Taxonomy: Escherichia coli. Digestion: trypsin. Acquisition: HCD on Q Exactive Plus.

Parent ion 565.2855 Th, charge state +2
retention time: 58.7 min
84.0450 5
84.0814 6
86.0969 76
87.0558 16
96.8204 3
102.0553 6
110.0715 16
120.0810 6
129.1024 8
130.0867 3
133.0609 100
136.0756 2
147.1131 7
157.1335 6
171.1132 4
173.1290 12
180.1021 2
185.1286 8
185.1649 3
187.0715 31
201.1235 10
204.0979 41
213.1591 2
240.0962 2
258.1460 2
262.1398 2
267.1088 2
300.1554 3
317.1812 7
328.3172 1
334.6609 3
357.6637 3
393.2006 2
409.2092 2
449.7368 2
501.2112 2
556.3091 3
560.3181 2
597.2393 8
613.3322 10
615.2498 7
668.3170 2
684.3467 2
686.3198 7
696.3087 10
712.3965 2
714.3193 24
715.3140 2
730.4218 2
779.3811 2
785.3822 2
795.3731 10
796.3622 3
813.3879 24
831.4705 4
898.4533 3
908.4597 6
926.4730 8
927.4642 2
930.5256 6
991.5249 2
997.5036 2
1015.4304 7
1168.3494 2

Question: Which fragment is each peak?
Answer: 133.0609 [y1], 86.0969 [imm(L/I)], 204.0979 [y2], 187.0715 [y2-17], 714.3193 [b6], 813.3879 [b7], 87.0558 [imm(N)], 110.0715 [imm(H)], 696.3087 [b6-18], 795.3731 [b7-18], 185.1286 [internal-LA], 597.2393 [b5-18], 926.4730 [b8], 615.2498 [b5], 317.1812 [y3], 102.0553 [a1], 157.1335 [internal-LA-28], 908.4597 [b8-18], 120.0810 [imm(F)], 84.0450 [imm(E-18)], 357.6637 [b6^2], 185.1649 [internal-VL-28], 300.1554 [y3-17], 796.3622 [b7-17], 997.5036 [b9], 501.2112 [b4], 213.1591 [internal-VL]

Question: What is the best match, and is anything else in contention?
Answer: {"EFSHNVVLAN": 0.99}